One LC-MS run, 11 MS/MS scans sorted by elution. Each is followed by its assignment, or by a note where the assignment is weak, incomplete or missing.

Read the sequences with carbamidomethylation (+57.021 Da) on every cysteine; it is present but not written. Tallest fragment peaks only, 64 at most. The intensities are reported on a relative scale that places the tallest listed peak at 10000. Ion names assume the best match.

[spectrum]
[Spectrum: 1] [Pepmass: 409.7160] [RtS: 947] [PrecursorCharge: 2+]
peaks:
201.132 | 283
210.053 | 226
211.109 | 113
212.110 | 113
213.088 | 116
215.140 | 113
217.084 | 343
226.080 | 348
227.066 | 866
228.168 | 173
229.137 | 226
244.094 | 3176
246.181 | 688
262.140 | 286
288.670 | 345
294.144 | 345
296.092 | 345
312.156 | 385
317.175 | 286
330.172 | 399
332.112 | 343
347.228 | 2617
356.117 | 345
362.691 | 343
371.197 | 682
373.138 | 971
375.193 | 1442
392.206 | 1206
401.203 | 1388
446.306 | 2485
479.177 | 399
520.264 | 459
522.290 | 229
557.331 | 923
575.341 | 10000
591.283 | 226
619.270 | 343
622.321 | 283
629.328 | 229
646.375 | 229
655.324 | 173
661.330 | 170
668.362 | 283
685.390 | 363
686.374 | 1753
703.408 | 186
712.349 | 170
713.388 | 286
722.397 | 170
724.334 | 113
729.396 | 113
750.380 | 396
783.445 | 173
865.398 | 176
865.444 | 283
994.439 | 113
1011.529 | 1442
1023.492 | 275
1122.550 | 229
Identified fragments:
  246.181 y2
  347.228 y3
  446.306 y4
  575.341 y5
  703.408 y6
  244.094 b2
  373.138 b3
  215.140 y4-NH3++
  557.331 y5-H2O
  685.390 y6-H2O
  686.374 y6-NH3
  226.080 b2-H2O
  227.066 b2-NH3
  401.203 precursor-NH3++
Suggested sequence: DQEVTVK
Match probability: 90%
Modified residues: none; Precursor error: -0.9 ppm; Bonds covered: 5 of 6; Observed mass: 817.417 Da

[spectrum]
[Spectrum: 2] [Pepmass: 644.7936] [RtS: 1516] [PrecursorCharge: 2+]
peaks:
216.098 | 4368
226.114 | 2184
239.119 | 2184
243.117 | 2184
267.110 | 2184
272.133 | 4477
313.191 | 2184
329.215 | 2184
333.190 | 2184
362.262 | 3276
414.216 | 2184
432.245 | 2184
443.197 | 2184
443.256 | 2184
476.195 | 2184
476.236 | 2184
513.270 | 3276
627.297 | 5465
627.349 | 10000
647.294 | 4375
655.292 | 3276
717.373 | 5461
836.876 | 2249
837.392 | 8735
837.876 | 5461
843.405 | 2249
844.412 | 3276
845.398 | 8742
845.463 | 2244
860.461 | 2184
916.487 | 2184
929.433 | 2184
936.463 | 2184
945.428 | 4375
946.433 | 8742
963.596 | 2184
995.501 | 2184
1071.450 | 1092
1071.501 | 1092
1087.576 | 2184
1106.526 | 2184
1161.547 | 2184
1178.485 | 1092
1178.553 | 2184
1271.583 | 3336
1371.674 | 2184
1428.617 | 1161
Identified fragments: -
Suggested sequence: no peptide assigned
Observed mass: 1287.573 Da

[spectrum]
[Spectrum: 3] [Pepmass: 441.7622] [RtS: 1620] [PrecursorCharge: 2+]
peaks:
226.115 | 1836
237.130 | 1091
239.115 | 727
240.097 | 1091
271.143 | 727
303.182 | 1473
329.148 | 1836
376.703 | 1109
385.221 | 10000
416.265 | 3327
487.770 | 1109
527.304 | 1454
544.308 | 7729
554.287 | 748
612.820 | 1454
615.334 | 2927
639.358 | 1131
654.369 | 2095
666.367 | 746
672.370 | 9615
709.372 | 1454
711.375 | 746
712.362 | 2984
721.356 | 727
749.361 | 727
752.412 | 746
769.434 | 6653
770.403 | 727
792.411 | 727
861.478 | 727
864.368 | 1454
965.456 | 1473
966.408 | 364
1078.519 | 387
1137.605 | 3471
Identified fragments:
  303.182 y2
  416.265 y3
  672.370 y5
  769.434 y6
  385.221 y6++
  752.412 y6-NH3
  376.703 y6-NH3++
Suggested sequence: LPQQLQR
Match probability: 75%
Observed mass: 881.510 Da

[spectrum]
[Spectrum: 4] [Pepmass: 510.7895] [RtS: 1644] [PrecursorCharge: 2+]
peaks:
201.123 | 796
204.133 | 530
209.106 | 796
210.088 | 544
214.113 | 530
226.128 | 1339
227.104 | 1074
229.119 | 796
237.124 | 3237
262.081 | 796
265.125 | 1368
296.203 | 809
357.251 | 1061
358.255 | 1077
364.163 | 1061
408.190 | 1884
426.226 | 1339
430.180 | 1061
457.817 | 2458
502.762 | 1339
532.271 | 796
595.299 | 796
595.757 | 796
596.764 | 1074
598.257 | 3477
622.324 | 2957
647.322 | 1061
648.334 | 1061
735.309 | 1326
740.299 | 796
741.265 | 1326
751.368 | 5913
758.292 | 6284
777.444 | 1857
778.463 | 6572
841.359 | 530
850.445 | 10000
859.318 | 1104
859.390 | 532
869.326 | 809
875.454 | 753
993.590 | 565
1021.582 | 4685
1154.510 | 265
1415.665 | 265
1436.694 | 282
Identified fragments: -
Suggested sequence: no peptide assigned
Observed mass: 1019.564 Da

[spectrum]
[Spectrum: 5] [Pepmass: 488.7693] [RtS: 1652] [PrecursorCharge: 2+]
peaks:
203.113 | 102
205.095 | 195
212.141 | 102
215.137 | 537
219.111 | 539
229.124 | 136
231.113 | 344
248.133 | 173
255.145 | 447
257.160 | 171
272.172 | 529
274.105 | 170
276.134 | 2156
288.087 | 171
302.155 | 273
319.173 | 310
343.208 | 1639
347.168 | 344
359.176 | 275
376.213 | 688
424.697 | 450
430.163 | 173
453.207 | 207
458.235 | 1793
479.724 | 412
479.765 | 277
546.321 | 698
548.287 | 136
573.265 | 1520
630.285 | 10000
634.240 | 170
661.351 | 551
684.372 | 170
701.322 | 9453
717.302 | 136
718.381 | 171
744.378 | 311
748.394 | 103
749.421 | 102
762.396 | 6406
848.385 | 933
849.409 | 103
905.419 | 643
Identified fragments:
  376.213 y3
  546.321 y5
  661.351 y6
  762.396 y7
  215.137 b2
  257.160 y2-H2O
  744.378 y7-H2O
  479.765 precursor-H2O++
Suggested sequence: TITDGITQK
Match probability: 80%
Observed mass: 975.524 Da

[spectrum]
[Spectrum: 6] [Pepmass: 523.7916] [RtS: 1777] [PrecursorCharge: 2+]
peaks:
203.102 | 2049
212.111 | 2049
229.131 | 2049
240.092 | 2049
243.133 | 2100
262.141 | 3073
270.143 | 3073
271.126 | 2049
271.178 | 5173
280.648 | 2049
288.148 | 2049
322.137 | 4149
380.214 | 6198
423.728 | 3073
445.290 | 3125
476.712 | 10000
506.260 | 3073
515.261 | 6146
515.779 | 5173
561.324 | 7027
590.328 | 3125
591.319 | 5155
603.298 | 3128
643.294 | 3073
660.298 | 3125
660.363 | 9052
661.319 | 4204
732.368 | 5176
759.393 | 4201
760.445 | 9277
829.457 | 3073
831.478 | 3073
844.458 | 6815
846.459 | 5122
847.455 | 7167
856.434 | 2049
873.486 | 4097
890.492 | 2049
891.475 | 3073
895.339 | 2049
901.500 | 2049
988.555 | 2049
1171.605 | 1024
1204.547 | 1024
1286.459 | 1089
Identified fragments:
  660.363 y6
  380.214 y7++
  890.492 y8
  288.148 b2
  603.298 b5
  759.393 b7
  271.178 y2-NH3
  270.143 b2-H2O
  271.126 b2-NH3
  643.294 b6-NH3
Suggested sequence: RMVSEGVLR
Match probability: 80%
Observed mass: 1045.569 Da

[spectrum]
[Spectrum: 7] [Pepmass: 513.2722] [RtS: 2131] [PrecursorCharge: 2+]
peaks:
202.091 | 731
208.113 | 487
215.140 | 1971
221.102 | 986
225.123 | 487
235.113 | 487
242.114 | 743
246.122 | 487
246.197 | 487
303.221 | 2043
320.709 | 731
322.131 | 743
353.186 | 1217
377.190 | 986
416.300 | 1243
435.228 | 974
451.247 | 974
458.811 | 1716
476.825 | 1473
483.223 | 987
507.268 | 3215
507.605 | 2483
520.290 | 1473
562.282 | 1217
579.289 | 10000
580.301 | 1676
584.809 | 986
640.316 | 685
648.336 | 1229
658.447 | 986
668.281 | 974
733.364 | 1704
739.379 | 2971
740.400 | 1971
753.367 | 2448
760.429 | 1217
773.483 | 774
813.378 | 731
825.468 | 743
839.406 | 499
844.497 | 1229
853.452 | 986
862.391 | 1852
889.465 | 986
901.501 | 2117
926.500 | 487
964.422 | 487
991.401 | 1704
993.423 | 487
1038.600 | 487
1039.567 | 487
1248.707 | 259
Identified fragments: -
Suggested sequence: none found
Observed mass: 1024.530 Da

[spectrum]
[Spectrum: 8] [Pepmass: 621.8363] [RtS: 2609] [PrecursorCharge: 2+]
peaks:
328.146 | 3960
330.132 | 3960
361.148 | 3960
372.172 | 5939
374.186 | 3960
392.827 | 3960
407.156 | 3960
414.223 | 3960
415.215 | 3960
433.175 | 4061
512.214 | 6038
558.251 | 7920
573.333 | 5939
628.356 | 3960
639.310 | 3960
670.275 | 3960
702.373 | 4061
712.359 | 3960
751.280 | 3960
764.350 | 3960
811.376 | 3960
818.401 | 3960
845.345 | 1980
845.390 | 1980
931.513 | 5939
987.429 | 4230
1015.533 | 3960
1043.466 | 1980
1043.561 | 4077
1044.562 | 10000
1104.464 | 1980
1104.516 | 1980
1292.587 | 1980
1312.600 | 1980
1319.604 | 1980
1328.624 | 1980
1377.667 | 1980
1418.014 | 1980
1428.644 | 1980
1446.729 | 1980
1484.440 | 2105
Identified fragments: -
Suggested sequence: unidentified
Observed mass: 1241.658 Da

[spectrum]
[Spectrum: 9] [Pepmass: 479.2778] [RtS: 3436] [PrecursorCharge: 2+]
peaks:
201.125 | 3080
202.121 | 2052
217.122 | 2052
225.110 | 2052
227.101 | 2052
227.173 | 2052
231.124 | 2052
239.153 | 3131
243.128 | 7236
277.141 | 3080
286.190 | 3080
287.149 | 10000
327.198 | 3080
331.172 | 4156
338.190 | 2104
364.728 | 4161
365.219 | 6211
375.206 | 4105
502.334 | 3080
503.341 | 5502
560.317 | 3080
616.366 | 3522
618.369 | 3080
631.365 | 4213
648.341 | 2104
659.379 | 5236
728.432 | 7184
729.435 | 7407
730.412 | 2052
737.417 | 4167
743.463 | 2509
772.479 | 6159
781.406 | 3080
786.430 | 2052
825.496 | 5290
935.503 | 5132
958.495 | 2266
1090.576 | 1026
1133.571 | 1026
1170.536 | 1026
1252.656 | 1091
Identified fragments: -
Suggested sequence: unassigned
Observed mass: 956.541 Da

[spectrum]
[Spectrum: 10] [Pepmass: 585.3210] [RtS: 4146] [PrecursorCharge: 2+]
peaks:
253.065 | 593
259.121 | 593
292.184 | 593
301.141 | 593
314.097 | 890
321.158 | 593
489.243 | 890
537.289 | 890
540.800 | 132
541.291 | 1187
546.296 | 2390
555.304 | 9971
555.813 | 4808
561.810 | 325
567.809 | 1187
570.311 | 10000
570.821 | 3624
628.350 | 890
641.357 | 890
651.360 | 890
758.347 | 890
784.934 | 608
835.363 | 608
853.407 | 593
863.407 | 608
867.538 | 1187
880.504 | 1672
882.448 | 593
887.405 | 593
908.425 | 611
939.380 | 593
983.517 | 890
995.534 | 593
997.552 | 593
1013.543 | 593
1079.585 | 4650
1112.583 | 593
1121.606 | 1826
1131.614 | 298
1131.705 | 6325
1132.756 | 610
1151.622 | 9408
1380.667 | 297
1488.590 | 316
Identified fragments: -
Suggested sequence: unassigned
Observed mass: 1168.627 Da

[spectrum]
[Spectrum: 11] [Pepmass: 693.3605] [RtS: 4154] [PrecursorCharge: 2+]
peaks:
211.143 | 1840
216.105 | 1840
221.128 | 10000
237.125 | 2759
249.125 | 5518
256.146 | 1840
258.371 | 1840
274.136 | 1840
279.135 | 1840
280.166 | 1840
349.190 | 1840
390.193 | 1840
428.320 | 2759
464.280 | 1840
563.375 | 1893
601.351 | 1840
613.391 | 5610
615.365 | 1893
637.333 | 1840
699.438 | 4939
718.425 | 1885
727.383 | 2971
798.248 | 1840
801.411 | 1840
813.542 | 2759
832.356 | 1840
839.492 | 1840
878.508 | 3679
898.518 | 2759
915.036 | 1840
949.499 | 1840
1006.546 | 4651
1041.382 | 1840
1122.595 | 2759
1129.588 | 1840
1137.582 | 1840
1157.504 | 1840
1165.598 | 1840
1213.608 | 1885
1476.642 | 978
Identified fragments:
  878.508 y8
  1006.546 y10
  1137.582 y11
  249.125 b2
  221.128 a2
Suggested sequence: TFMGATVDGVFLK
Match probability: 55%
Observed mass: 1384.706 Da

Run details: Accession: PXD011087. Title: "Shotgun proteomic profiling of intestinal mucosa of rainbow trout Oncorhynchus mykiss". Sample from Oncorhynchus mykiss. Sample conditions: material: posterior intestinal mucosa; treatment: mock exposure (sterile tryptic soya broth); time: 3 days post exposure; extract: FASP tryptic digest. The proteins had been digested by trypsin. Mass spectrometer: TripleTOF 5600.